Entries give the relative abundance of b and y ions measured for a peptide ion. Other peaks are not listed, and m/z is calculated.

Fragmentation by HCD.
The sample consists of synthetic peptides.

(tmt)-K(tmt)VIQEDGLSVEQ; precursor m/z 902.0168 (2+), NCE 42
[147.076, 27] (y1)
[276.119, 5] (y2)
[586.358, 100] (b6++)
[587.428, 48] (b1)
[614.869, 98] (b7++)
[671.411, 15] (b8++)
[686.497, 30] (b2)
[714.927, 6] (b9++)
[799.581, 16] (b3)
[927.639, 9] (b4)
[1056.682, 4] (b5)
[1171.709, 11] (b6)
[1228.730, 10] (b7)
[1341.814, 2] (b8)

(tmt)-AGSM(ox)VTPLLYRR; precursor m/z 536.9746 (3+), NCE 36
[175.119, 83] (y1)
[247.645, 3] (y3++)
[301.207, 10] (b1)
[304.187, 7] (y4++)
[358.229, 6] (b2)
[360.729, 1] (y5++)
[409.256, 100] (y6++)
[445.261, 37] (b3)
[459.780, 17] (y7++)
[494.283, 17] (y3)
[509.314, 10] (y8++)
[592.296, 67] (b4)
[607.367, 21] (y4)
[654.858, 3] (y11++)
[691.365, 30] (b5)
[717.902, 8] (b11++)
[720.452, 10] (y5)
[792.412, 13] (b6)
[817.504, 74] (y6)
[1002.549, 2] (b8)
[1017.620, 2] (y8)
[1115.633, 2] (b9)

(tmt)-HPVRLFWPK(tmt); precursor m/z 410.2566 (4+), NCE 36
[184.118, 10] (b1++)
[237.168, 23] (y2++)
[240.489, 4] (b4+++)
[278.183, 2] (b5+++)
[282.179, 1] (b3++)
[327.206, 2] (b6+++)
[360.229, 41] (b4++)
[367.229, 36] (b1)
[376.276, 76] (y1)
[389.233, 2] (b7+++)
[416.771, 18] (b5++)
[473.328, 100] (y2)
[490.306, 36] (b6++)
[538.334, 2] (y6++)
[563.350, 4] (b3)
[583.345, 6] (b7++)
[587.869, 2] (y7++)
[636.395, 7] (y8++)
[832.535, 2] (b5)
[979.604, 4] (b6)

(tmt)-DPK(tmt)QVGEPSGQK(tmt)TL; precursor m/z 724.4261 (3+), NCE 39
[233.150, 1] (y2)
[345.197, 100] (b1)
[400.258, 10] (b3++)
[442.250, 1] (b2)
[464.287, 38] (b4++)
[480.290, 6] (y7++)
[513.821, 18] (b5++)
[542.332, 17] (b6++)
[590.407, 12] (y3)
[606.853, 38] (b7++)
[655.379, 4] (b8++)
[698.895, 3] (b9++)
[775.488, 9] (y5)
[791.435, 3] (b11++)
[799.508, 2] (b3)
[862.520, 8] (y6)
[865.514, 1] (y12++)
[914.041, 27] (y13++)
[927.566, 4] (b4)
[959.572, 33] (y7)
[1026.635, 2] (b5)
[1083.656, 2] (b6)
[1088.615, 2] (y8)
[1145.636, 10] (y9)
[1212.699, 5] (b7)
[1244.705, 3] (y10)
[1372.763, 2] (y11)

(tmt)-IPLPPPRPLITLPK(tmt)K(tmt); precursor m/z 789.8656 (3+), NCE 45
[343.254, 100] (b1)
[376.276, 39] (y1)
[415.797, 4] (y3++)
[440.307, 20] (b2)
[472.339, 2] (y4++)
[500.829, 1] (b7++)
[522.863, 2] (y5++)
[553.391, 42] (b3)
[650.444, 2] (b4)
[684.473, 8] (y8++)
[733.534, 4] (y2)
[811.050, 3] (y10++)
[830.586, 55] (y3)
[844.549, 2] (b6)
[859.576, 6] (y11++)
[908.103, 14] (y12++)
[943.670, 9] (y4)
[964.645, 3] (y13++)
[1013.171, 13] (y14++)
[1044.718, 11] (y5)
[1157.802, 5] (y6)
[1210.787, 4] (b9)
[1270.886, 2] (y7)
[1323.871, 1] (b10)
[1367.939, 11] (y8)
[1718.146, 3] (y11)
[1815.198, 2] (y12)

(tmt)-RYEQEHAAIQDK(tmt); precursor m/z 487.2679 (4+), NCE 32
[246.155, 2] (y2++)
[310.184, 3] (y3++)
[339.692, 2] (b3++)
[358.184, 57] (b6+++)
[366.726, 3] (y4++)
[376.276, 34] (y1)
[381.863, 66] (b7+++)
[403.722, 1] (b4++)
[405.542, 56] (b8+++)
[443.237, 4] (b9+++)
[468.243, 20] (b5++)
[485.923, 4] (b10+++)
[491.303, 54] (y2)
[524.265, 2] (b11+++)
[536.772, 64] (b6++)
[572.291, 52] (b7++)
[607.809, 100] (b8++)
[619.361, 55] (y3)
[664.351, 21] (b9++)
[732.445, 11] (y4)
[803.482, 4] (y5)

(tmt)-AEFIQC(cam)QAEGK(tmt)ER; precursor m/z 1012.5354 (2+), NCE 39
[175.119, 28] (y1)
[301.207, 46] (b1)
[304.162, 5] (y2)
[430.250, 100] (b2)
[577.318, 74] (b3)
[603.809, 2] (y8++)
[661.419, 3] (y3)
[667.838, 3] (y9++)
[690.402, 34] (b4)
[718.441, 46] (y4)
[724.380, 3] (y10++)
[797.914, 6] (y11++)
[818.461, 20] (b5)
[847.484, 9] (y5)
[860.958, 4] (b11++)
[862.435, 3] (y12++)
[918.521, 10] (y6)
[925.480, 6] (b12++)
[978.492, 6] (b6)
[1046.579, 6] (y7)
[1106.550, 6] (b7)
[1206.610, 11] (y8)
[1306.630, 5] (b9)
[1334.668, 12] (y9)
[1447.752, 8] (y10)
[1594.821, 5] (y11)
[1723.864, 2] (y12)
[1849.952, 2] (b12)

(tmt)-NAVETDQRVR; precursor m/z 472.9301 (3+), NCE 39
[175.119, 96] (y1)
[215.648, 3] (y3++)
[274.187, 20] (y2)
[279.677, 100] (y4++)
[337.191, 3] (y5++)
[344.213, 33] (b1)
[387.714, 9] (y6++)
[415.250, 76] (b2)
[452.236, 2] (y7++)
[501.770, 2] (y8++)
[514.319, 35] (b3)
[537.289, 5] (y9++)
[558.347, 5] (y4)
[572.301, 4] (b8++)
[643.361, 21] (b4)
[673.374, 2] (y5)
[744.409, 5] (b5)
[859.436, 18] (b6)
[903.464, 3] (y7)

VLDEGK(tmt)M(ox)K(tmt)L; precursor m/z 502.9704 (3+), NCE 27
[213.160, 14] (b2)
[328.187, 7] (b3)
[436.258, 1] (b6++)
[457.229, 1] (b4)
[489.360, 4] (y2)
[497.330, 4] (y4++)
[525.841, 24] (y5++)
[590.362, 16] (y6++)
[636.395, 5] (y3)
[647.876, 100] (y7++)
[704.418, 15] (y8++)

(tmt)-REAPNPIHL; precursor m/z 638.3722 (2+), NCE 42
[269.161, 87] (y2)
[342.206, 9] (b4++)
[382.245, 1] (y3)
[386.271, 10] (b1)
[399.227, 82] (b5++)
[447.753, 100] (b6++)
[479.298, 3] (y4)
[504.295, 12] (b7++)
[515.314, 7] (b2)
[572.825, 2] (b8++)
[586.351, 8] (b3)
[683.404, 4] (b4)
[797.447, 51] (b5)
[894.500, 12] (b6)
[1007.584, 8] (b7)

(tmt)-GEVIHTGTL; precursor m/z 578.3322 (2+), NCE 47
[132.102, 3] (y1)
[233.150, 4] (y2)
[287.192, 4] (b1)
[383.226, 4] (b5++)
[416.234, 77] (b2)
[433.750, 2] (b6++)
[515.303, 100] (b3)
[628.387, 51] (b4)

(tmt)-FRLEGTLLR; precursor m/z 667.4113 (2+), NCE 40
[175.119, 100] (y1)
[288.203, 6] (y2)
[377.239, 8] (b1)
[388.237, 5] (b4++)
[401.287, 3] (y3)
[416.748, 2] (b5++)
[467.271, 14] (b6++)
[479.296, 3] (y8++)
[502.335, 2] (y4)
[523.813, 13] (b7++)
[533.340, 9] (b2)
[559.356, 21] (y5)
[580.355, 10] (b8++)
[688.399, 7] (y6)
[775.466, 11] (b4)
[801.483, 16] (y7)
[832.488, 3] (b5)
[933.536, 10] (b6)
[957.584, 2] (y8)
[1046.620, 13] (b7)

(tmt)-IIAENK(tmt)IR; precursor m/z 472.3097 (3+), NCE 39
[175.119, 100] (y1)
[288.203, 9] (y2)
[323.234, 7] (y3++)
[343.254, 53] (b1)
[380.256, 40] (y4++)
[444.777, 3] (y5++)
[456.338, 40] (b2)
[480.295, 16] (y6++)
[527.375, 42] (b3)
[536.837, 51] (y7++)
[564.363, 86] (b6++)
[620.905, 33] (b7++)
[656.418, 29] (b4)
[759.504, 4] (y4)
[770.461, 8] (b5)
[888.546, 4] (y5)
[959.584, 10] (y6)
[1072.668, 6] (y7)

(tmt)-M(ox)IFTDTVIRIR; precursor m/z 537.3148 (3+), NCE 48
[175.119, 100] (y1)
[279.198, 7] (y4++)
[288.203, 26] (y2)
[328.732, 16] (y5++)
[377.206, 28] (b1)
[379.256, 52] (y6++)
[436.769, 25] (y7++)
[444.304, 6] (y3)
[490.290, 11] (b2)
[557.388, 12] (y4)
[560.827, 8] (y9++)
[637.358, 5] (b3)
[757.504, 10] (y6)
[872.531, 7] (y7)
[973.579, 5] (y8)